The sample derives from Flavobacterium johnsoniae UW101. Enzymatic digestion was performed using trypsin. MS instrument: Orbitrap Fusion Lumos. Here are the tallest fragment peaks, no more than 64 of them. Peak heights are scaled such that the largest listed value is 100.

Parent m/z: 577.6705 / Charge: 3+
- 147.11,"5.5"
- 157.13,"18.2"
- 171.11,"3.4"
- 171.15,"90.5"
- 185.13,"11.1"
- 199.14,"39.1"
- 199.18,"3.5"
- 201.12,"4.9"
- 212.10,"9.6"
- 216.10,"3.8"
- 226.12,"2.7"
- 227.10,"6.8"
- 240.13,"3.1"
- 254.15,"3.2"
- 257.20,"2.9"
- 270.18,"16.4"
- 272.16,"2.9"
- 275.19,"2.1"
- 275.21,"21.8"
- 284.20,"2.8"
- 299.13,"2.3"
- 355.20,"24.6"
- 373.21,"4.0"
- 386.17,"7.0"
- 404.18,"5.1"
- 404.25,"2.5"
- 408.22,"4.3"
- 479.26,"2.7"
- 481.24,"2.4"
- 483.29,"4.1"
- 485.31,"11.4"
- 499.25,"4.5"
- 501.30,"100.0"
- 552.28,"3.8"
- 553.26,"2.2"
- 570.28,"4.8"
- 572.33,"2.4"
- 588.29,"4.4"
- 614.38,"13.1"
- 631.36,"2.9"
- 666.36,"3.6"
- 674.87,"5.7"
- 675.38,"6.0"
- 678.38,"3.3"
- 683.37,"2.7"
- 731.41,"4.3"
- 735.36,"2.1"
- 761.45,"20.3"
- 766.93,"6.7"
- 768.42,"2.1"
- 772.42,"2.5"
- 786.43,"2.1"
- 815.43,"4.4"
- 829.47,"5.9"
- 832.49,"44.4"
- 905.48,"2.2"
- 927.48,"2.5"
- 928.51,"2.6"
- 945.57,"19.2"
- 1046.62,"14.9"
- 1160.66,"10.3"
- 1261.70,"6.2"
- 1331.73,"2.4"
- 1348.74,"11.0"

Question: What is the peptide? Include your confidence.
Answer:
1. VVALSTNTLAFIPEKK [99%]

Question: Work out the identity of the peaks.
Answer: y1 147.11 | y2 275.21 | y3 404.25 | y4 501.30 | y5 614.38 | y6 761.45 | y7 832.49 | y8 945.57 | y9 1046.62 | y10 1160.66 | y11 1261.70 | y11 2+ 631.36 | y12 1348.74 | y12 2+ 674.87 | y13 2+ 731.41 | y14 2+ 766.93 | b2 199.14 | b3 270.18 | b8 786.43 | y2-H2O 257.20 | y4-H2O 483.29 | y12-NH3 2+ 666.36 | b8-H2O 768.42 | a2 171.15 | AL-CO internal 157.13 | VA internal 171.11 | AL internal 185.13 | LS internal 201.12 | TN internal 216.10 | PE internal 227.10 | ALS-H2O internal 254.15 | ALS internal 272.16 | VAL internal 284.20 | PEK internal 355.20 | ALST internal 373.21 | STNT internal 404.18 | y12 2+ iso1 675.38

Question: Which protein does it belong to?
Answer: Alpha-2-macroglobulin domain protein (Fjoh_1529, A5FJR3), residues 84 to 99.